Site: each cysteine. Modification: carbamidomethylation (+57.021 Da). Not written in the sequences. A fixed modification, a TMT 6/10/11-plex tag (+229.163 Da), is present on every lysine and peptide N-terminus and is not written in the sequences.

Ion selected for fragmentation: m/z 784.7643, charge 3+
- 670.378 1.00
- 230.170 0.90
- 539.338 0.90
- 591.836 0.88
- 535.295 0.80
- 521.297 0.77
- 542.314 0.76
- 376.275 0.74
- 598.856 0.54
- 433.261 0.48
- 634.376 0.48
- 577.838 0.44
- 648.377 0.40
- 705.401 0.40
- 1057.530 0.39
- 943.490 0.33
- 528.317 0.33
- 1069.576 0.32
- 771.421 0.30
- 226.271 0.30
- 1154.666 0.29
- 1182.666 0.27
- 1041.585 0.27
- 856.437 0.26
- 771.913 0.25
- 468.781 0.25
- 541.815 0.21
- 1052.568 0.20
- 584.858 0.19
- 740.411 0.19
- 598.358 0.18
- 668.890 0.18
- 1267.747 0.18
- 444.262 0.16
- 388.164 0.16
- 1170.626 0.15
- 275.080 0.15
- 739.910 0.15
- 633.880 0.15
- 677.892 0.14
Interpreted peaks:
m/z 376.275: y1 +K
m/z 539.338: y2 +Y
m/z 670.378: y3 +M
m/z 943.490: y5 +CL
m/z 1057.530: y6 +N
m/z 1170.626: y7 +L
m/z 740.411: y10++ +PVL
m/z 444.262: b2 +VD
m/z 1069.576: b8
m/z 535.295: b8++
m/z 1182.666: b9 +L
m/z 591.836: b9++
m/z 648.377: b10++ +L
m/z 705.401: b11++ +N
m/z 856.437: b6-NH3
m/z 1041.585: a8
m/z 1154.666: a9
m/z 275.080: internal-NC
m/z 388.164: internal-LNC
m/z 230.170: intact tag
Candidate: VDREGSPVLLNCLMYK
Confidence: 0.99
Formula: C98[13C]8H176N24[15N]2O29S2 | Precursor mass error: -1.5 ppm | Intensity explained: 58% | Protein match: Dolichyl-diphosphooligosaccharide--protein glycosyltransferase subunit STT3A (STT3A, P46977) | Residues: 626-641 | Precursor neutral mass: 2351.271 Da

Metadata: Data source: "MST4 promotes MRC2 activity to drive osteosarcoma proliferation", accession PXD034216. In terms of species, the sample is from Homo sapiens. Experimental condition: strain: SaOS-2; material: osteosarcoma cells; tmt mix: MST4 overexpression and empty vector control, three replicates each. The digestion used trypsin. Tandem mass spectra were obtained on Orbitrap Fusion by means of HCD fragmentation.